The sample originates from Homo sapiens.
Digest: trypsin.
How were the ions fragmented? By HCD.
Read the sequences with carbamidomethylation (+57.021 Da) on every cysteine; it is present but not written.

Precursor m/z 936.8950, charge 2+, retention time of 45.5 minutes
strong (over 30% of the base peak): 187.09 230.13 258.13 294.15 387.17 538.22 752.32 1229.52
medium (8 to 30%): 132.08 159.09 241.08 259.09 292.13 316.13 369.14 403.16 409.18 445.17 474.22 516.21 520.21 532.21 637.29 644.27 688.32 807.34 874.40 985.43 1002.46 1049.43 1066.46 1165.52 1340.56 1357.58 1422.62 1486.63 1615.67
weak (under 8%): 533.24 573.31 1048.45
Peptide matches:
- AWEEQYQWDVEDM(ox)K, confident
Elemental formula: C83H113N19O29S
Calculated mass: 1871.7672 Da
Precursor neutral mass: 1871.775 Da
Interpreted peaks: {"imm W": 159.09, "a2": 230.13, "int. EE-H2O": 241.08, "b2": 258.13, "int. EE": 259.09, "int. QY": 292.13, "y2": 294.15, "int. WE": 316.13, "b3": 387.17, "y3": 409.18, "int. WEE": 445.17, "y4-CH4SO": 474.22, "b4": 516.21, "y4-H2O": 520.21, "y4": 538.22, "y5": 637.29, "b5": 644.27, "y6-CH4SO": 688.32, "y6": 752.32, "b6": 807.34, "y7-CH4SO": 874.40, "y8-CH4SO": 1002.46, "y8-H2O": 1048.45, "y8-NH3": 1049.43, "y8": 1066.46, "y9-CH4SO": 1165.52, "y9": 1229.52, "y10-NH3": 1340.56, "y10": 1357.58, "y11-CH4SO": 1422.62, "y11": 1486.63, "y12": 1615.67}